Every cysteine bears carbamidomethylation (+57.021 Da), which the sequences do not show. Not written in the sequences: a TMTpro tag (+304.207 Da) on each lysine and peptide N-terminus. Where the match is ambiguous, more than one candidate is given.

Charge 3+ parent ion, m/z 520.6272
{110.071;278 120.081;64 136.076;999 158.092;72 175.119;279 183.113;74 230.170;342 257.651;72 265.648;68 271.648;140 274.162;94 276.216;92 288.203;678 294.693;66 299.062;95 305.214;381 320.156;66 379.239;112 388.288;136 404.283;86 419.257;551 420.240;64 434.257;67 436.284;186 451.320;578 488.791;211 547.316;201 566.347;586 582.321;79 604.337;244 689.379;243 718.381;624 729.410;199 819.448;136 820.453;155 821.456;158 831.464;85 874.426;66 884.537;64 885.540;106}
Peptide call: NQGNLYDK
Confidence: 0.99
Modifications: only the fixed ones; Molecular formula: C56[13C]14H112N14[15N]4O21; Monoisotopic mass: 1558.8601 Da; Mass error: -0.2 ppm; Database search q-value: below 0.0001; Observed mass: 1558.860 Da
Assigned peaks:
451.32  y1
566.35  y2
729.41  y3
419.26  b1
547.32  b2
604.34  b3
718.38  b4
831.46  b5
136.08  immonium Y
305.21  whole tag

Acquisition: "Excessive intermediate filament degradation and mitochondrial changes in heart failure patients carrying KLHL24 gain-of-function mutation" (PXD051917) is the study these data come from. Organism of origin: Homo sapiens. Enzyme: trypsin. Fragmentation by HCD; spectra measured on Orbitrap Exploris 480.